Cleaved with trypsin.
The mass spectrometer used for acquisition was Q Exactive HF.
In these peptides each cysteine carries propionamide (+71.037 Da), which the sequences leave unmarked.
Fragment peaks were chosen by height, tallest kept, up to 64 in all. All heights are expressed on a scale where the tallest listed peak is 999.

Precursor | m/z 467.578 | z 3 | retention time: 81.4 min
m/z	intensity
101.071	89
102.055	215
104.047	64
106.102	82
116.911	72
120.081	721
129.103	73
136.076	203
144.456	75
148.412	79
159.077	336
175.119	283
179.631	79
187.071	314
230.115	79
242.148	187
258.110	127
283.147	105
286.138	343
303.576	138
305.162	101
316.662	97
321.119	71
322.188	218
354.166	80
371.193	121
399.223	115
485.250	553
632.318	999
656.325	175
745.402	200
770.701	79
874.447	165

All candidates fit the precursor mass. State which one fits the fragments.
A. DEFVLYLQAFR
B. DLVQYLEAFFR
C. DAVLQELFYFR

C
Matching the b and y ions to the spectrum gives 3 for A, 2 for B and 11 for C.

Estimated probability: 99%
Annotated peaks: {"175.12": "y1", "322.19": "y2", "485.25": "y3", "632.32": "y4", "316.66": "y4++", "745.40": "y5", "874.45": "y6", "187.07": "b2", "286.14": "b3", "399.22": "b4", "656.33": "b6", "305.16": "y2-NH3", "159.08": "a2", "230.12": "QE-CO internal", "242.15": "LQ internal", "258.11": "QE internal", "371.19": "LQE internal", "101.07": "Imm-Q", "102.06": "Imm-E", "120.08": "Imm-F", "136.08": "Imm-Y"}